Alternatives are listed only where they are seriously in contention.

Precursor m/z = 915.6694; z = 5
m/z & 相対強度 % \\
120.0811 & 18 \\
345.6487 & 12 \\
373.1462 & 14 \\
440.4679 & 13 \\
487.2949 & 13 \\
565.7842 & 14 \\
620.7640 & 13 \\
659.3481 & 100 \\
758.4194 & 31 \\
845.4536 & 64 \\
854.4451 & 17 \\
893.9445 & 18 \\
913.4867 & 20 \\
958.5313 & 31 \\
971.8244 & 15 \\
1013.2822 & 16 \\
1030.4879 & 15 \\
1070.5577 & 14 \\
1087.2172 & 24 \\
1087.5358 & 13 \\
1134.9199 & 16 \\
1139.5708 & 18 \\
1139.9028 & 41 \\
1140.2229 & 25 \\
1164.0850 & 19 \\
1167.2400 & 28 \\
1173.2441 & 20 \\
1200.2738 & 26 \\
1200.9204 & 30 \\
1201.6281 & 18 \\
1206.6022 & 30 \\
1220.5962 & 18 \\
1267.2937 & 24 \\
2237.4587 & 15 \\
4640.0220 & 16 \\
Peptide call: MQIKAEEISQIIEQQIQHYESRVEMSETGTVLSVGDQIAR 60%
Assignments: 659.35 = y6, 845.45 = y8, 1139.90 = b29(3+) M+1, 758.42 = y7, 958.53 = y9, 1173.24 = b30(3+), 1220.60 = b20(2+), 1139.57 = b29(3+), 487.29 = y4

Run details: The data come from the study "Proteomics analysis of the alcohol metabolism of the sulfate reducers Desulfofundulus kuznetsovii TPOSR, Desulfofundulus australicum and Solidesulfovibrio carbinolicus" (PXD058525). Sample details: material: cells; genotype: wild type; treatment: electron donor: ethanol; dose: 20 mM; medium: sulfate basal medium with cobalt and vitamin B12; time: mid-exponential phase. Peptides were produced with trypsin as the protease. Instrument = Orbitrap Exploris 480; fragmentation = HCD.